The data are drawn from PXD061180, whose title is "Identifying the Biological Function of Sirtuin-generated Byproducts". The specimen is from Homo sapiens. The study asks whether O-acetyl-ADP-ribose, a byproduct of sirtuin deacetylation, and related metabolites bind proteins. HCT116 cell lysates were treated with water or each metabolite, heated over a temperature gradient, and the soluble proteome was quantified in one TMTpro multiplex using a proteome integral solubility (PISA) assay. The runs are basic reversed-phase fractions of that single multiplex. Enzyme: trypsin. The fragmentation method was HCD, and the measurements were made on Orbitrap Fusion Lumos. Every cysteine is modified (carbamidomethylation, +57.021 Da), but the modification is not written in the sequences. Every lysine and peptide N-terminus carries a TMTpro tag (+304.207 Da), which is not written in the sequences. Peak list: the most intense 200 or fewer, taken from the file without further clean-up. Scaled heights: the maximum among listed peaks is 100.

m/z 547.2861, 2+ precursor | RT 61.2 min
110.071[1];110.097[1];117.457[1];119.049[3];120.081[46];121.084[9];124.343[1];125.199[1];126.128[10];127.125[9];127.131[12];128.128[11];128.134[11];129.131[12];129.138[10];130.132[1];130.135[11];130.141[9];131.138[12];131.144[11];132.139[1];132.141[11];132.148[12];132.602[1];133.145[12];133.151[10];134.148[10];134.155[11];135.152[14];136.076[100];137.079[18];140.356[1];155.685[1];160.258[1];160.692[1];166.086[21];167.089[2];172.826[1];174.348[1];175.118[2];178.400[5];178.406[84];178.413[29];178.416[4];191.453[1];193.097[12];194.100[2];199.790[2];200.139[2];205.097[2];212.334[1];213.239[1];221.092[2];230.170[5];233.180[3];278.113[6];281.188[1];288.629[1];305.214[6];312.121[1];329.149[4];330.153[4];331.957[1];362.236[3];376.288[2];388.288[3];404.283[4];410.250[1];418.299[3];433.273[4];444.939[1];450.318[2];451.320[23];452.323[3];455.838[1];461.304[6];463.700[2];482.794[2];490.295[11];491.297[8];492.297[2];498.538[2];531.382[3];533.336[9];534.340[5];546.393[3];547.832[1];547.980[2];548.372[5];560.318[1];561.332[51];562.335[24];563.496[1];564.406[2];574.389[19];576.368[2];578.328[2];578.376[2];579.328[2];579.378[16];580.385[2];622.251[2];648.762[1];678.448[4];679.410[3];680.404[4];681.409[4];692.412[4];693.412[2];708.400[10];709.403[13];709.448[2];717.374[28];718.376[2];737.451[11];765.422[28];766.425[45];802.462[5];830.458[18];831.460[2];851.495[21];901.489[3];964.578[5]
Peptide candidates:
  GAGAFGYF, 99%
Share of listed intensity explained: 53%
Bond coverage: 7 of 7
Neutral mass: 1092.558 Da
Order taken from the database: none
Fragment matches:
immonium F	120.081
immonium F M+1	121.084
reporter	126.128
reporter	127.125
reporter	127.131
reporter	128.128
reporter	128.134
reporter	129.131
reporter	129.138
reporter	130.132
reporter	130.135
reporter	130.141
reporter	131.138
reporter	131.144
reporter	132.139
reporter	132.141
reporter	132.148
reporter	133.145
reporter	133.151
reporter	134.148
reporter	134.155
reporter	135.152
immonium Y	136.076
immonium Y M+1	137.079
y1+	166.086
y1+ M+1	167.089
whole tag	305.214
y2+	329.149
b1+	362.236
b2+	433.273
b3+	490.295
a4+	533.336
a4+ M+1	534.340
b4+	561.332
b4+ M+1	562.335
a5+	680.404
b5+	708.400
b6+	765.422